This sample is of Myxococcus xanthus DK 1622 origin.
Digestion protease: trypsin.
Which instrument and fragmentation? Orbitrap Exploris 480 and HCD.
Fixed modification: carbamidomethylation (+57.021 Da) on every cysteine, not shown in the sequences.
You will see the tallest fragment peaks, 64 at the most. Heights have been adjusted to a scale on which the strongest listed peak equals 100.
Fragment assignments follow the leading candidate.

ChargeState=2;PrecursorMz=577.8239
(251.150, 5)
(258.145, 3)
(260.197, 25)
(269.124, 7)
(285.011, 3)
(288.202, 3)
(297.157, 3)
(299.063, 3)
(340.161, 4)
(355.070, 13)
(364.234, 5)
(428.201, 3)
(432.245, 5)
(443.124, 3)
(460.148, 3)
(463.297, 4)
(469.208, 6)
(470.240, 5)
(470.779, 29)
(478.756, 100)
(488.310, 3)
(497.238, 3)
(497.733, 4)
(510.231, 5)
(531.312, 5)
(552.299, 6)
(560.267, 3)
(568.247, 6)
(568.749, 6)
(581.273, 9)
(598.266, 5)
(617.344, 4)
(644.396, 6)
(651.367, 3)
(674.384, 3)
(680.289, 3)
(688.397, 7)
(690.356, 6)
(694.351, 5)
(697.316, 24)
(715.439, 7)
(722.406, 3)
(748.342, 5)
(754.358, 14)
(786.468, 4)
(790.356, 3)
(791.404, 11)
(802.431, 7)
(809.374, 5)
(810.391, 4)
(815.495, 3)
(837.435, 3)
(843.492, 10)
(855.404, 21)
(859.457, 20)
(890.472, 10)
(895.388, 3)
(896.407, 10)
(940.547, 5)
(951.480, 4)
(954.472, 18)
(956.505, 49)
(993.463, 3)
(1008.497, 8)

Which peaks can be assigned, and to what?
{"260.197": "y2", "269.124": "internal PGN", "340.161": "internal PGNA", "469.208": "internal PGNAE", "470.240": "y9-17^2", "478.756": "y9^2", "488.310": "y4", "617.344": "y5", "688.397": "y6", "802.431": "y7", "859.457": "y8", "956.505": "y9"}

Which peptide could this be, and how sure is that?
1. VVPGNAELDLK | near certain

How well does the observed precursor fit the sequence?
The mass error is -0.9 ppm, as the calculated m/z is 577.8244.